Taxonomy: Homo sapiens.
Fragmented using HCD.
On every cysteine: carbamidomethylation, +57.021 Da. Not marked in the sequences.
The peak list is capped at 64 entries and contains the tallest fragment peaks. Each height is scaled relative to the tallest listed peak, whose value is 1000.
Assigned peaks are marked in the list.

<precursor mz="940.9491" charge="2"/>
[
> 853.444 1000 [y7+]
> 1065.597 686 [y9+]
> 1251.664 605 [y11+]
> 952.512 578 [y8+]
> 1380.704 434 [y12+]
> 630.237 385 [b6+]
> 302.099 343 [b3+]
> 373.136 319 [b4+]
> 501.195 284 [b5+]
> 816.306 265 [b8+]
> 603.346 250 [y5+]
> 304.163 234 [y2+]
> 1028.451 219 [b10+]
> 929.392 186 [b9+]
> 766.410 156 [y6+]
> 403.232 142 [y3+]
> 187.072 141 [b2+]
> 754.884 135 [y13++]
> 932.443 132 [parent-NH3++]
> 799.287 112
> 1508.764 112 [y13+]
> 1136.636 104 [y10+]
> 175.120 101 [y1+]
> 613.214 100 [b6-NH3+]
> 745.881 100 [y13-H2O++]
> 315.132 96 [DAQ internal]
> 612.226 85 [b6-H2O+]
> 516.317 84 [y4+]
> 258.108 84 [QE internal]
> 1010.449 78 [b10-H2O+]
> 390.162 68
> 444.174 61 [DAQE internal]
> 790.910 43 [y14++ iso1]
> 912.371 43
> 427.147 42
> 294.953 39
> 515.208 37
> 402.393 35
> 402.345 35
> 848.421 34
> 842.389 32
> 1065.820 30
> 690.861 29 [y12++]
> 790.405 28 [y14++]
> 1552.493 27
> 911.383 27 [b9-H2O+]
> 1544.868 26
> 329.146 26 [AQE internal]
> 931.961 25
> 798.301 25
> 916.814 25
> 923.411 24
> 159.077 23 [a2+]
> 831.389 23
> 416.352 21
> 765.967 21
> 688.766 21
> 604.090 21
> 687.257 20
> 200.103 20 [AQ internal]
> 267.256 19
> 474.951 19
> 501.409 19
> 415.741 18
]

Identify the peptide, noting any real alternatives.
DADAQEN[+0.9840]ALVSYSLVER (0.99)

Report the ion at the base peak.
The identity of the m/z 853.444 peak is y7+: the last 7 residues (SYSLVER), charge 1+.